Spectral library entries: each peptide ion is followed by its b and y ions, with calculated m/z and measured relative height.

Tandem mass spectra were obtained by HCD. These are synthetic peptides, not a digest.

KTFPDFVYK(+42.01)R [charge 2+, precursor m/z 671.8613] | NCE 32
175.12(7) (y1)
230.15(6) (b2)
345.22(2) (y2)
377.22(8) (b3)
483.76(20) (y7(2+))
508.29(9) (y3)
557.29(16) (y8(2+))
589.30(3) (b5)
607.36(7) (y4)
754.42(28) (y5)
835.43(1) (b7)
869.45(15) (y6)
966.50(100) (y7)
1113.57(33) (y8)
1214.62(31) (y9)

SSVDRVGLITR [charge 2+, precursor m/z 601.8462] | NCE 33
175.07(13) (b2)
175.12(61) (y1)
276.17(6) (y2)
389.25(8) (y3)
407.77(100) (y7(2+))
465.28(8) (y8(2+))
502.33(4) (y4)
514.81(8) (y9(2+))
545.27(15) (b5)
558.33(4) (y10(2+))
559.36(38) (y5)
644.34(3) (b6)
658.42(33) (y6)
701.36(5) (b7)
814.44(34) (b8)
927.53(28) (b9)
1028.57(19) (b10)

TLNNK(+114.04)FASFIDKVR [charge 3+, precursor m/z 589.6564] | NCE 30
175.12(14) (y1)
215.14(27) (b2)
274.19(4) (y2)
315.70(7) (y5(2+))
329.18(3) (b3)
389.23(8) (y6(2+))
402.28(22) (y3)
432.75(15) (y7(2+))
443.22(3) (b4)
468.27(10) (y8(2+))
517.31(41) (y4)
541.80(16) (y9(2+))
630.39(33) (y5)
662.87(22) (y10(2+))
685.36(5) (b5)
719.89(29) (y11(2+))
776.92(100) (y12(2+))
833.46(7) (y13(2+))
864.49(33) (y7)
903.47(3) (b7)
935.53(31) (y8)
1082.60(27) (y9)

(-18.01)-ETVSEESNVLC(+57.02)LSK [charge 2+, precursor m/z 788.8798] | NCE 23
147.11(19) (y1)
234.14(48) (y2)
312.16(14) (b3)
347.23(32) (y3)
399.19(28) (b4)
507.26(79) (y4)
528.23(16) (b5)
589.79(9) (y10(2+))
620.34(86) (y5)
633.31(23) (y11(2+))
657.27(32) (b6)
682.84(8) (y12(2+))
719.41(25) (y6)
744.30(10) (b7)
833.45(29) (y7)
920.49(97) (y8)
957.42(86) (b9)
1049.53(100) (y9)
1070.50(15) (b10)
1178.57(32) (y10)
1265.60(22) (y11)

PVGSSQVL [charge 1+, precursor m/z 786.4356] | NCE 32
132.10(7) (y1)
197.13(47) (b2)
231.17(7) (y2)
254.15(54) (b3)
341.18(68) (b4)
359.23(4) (y3)
428.21(28) (b5)
556.27(100) (b6)
590.31(5) (y6)
655.34(73) (b7)
689.38(6) (y7)

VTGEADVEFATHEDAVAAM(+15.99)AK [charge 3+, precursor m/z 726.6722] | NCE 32
147.11(37) (y1)
201.12(97) (b2)
218.15(32) (y2)
258.14(10) (b3)
365.19(17) (y3)
387.19(18) (b4)
436.22(22) (y4)
507.26(39) (y5)
529.75(21) (y10(2+))
573.25(11) (b6)
580.27(12) (y11(2+))
606.33(19) (y6)
615.79(21) (y12(2+))
677.37(22) (y7)
689.33(47) (y13(2+))
753.85(50) (y14(2+))
803.38(51) (y15(2+))
860.90(54) (y16(2+))
896.41(54) (y17(2+))
921.43(25) (y9)
960.94(15) (y18(2+))
989.45(100) (y19(2+))
1039.97(26) (y20(2+))
1058.49(23) (y10)
1159.54(33) (y11)
1230.58(24) (y12)
1506.69(10) (y14)

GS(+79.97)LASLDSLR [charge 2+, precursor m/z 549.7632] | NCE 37
175.12(29) (y1)
225.03(1) (b2)
288.20(2) (y2)
375.24(42) (y3)
381.21(2) (y7(2+))
490.26(32) (y4)
603.35(29) (y5)
690.38(99) (y6)
761.42(100) (y7)
874.50(2) (y8)

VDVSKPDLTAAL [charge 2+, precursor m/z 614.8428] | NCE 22
132.10(29) (y1)
203.14(89) (y2)
215.10(39) (b2)
274.18(15) (y3)
314.17(20) (b3)
375.22(8) (y4)
401.20(14) (b4)
427.73(1) (b8(2+))
478.26(28) (b9(2+))
488.31(2) (y5)
507.80(8) (y10(2+))
513.78(95) (b10(2+))
529.30(22) (b5)
549.30(93) (b11(2+))
626.35(5) (b6)
700.39(21) (y7)
741.38(4) (b7)
828.48(7) (y8)
854.46(19) (b8)
915.51(38) (y9)
955.51(42) (b9)
1014.58(29) (y10)
1026.55(100) (b10)
1097.58(45) (b11)
1129.61(9) (y11)

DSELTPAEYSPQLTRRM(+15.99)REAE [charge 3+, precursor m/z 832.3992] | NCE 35
148.06(4) (y1)
203.07(34) (b2)
332.11(100) (b3)
445.19(23) (b4)
504.24(10) (y4)
546.24(17) (b5)
701.86(4) (y11(2+))
745.38(6) (y12(2+))
826.91(13) (y13(2+))
891.43(9) (y14(2+))
922.96(20) (b16(2+))
926.95(14) (y15(2+))
963.48(10) (y7)
975.48(53) (y16(2+))
996.48(3) (b17(2+))
1026.00(14) (y17(2+))
1074.53(3) (b18(2+))
1082.54(4) (y18(2+))